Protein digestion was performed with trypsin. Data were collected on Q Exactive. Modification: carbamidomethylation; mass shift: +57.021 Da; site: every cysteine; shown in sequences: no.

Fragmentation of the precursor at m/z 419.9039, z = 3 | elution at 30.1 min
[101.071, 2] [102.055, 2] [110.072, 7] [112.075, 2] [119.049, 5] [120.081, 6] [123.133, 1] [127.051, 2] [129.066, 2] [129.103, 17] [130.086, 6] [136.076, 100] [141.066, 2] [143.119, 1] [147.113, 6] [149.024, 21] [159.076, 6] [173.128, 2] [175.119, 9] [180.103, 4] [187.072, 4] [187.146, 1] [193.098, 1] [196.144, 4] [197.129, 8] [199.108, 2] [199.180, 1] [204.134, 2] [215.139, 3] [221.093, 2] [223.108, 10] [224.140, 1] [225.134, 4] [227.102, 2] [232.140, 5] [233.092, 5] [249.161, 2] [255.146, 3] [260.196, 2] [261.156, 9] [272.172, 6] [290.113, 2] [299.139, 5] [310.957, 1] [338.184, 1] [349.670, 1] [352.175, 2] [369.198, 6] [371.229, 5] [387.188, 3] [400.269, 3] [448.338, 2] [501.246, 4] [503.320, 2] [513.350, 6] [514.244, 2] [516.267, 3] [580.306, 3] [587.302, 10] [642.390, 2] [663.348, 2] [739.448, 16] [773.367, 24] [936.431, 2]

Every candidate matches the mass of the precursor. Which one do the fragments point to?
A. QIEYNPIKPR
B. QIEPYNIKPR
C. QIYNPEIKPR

C, peptide QIYNPEIKPR. The number of matched b and y ions is 4 for A, 4 for B and 6 for C.

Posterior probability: 0.99
Identified fragments: 136.076 is imm. Y, 739.448 is y6, 175.119 is y1, 513.350 is y4, 272.172 is y2, 371.229 is int. EIK, 501.246 is b4-H2O, 255.146 is y2-NH3, 400.269 is y3, 102.055 is imm. E, 642.390 is y5, 101.071 is a1, 224.140 is b2-H2O